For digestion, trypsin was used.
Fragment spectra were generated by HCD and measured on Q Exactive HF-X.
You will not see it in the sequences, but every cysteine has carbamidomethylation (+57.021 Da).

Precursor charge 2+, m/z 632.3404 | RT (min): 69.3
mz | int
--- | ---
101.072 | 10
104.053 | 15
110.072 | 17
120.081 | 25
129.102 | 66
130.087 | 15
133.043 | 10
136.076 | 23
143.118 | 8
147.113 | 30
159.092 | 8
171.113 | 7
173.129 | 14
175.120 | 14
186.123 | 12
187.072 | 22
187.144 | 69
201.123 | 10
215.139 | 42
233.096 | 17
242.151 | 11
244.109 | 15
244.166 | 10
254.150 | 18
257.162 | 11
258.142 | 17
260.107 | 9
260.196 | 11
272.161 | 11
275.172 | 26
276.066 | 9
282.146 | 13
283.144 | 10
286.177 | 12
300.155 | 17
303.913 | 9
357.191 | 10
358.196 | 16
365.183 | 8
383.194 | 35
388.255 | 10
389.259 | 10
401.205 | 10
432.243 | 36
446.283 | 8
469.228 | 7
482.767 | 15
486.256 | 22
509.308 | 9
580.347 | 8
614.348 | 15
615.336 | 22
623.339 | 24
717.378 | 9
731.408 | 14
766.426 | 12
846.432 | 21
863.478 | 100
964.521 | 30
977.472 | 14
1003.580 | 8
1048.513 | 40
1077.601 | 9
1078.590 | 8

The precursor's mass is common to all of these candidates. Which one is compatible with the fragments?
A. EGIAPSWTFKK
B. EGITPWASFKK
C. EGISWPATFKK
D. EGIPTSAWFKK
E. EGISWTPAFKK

EGITPWASFKK (B).

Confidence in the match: high
Peak assignments:
120.081	imm. F
129.102	y_1-18
130.087	y_1-17
147.113	y_1
159.092	imm. W
187.072	b_2
272.161	a_3
282.146	b_3-18
300.155	b_3
383.194	b_4-18
401.205	b_4
432.243	y_7^2
482.767	y_8^2
509.308	y_4
580.347	y_5
623.339	precursor-18^2
717.378	int(PWASFK)
766.426	y_6
863.478	y_7
964.521	y_8
1077.601	y_9